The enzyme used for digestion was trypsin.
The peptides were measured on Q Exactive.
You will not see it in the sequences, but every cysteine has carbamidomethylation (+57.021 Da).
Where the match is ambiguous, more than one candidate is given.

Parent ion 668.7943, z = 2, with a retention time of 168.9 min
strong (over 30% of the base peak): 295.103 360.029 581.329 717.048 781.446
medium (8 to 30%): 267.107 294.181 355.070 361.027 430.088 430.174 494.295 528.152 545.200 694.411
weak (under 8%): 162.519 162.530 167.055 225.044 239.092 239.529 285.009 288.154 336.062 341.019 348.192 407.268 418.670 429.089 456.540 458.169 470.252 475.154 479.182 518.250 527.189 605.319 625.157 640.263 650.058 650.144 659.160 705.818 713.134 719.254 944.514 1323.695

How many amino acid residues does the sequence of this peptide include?
12 residues in total.

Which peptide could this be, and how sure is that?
{"(pyro)-QGS(ph)GYSLSSLFK": 0.99}

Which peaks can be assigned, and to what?
mz,ion
781.446,y7
295.103,b4-H3PO4
581.329,y5
694.411,y6
494.295,y4
294.181,y2
545.200,b6-H3PO4
625.157,b6-H2O
944.514,y8
407.268,y3
458.169,b5-H3PO4
348.192,int(SLF)
288.154,int(SLS)
336.062,b3

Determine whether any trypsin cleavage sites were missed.
Zero missed sites.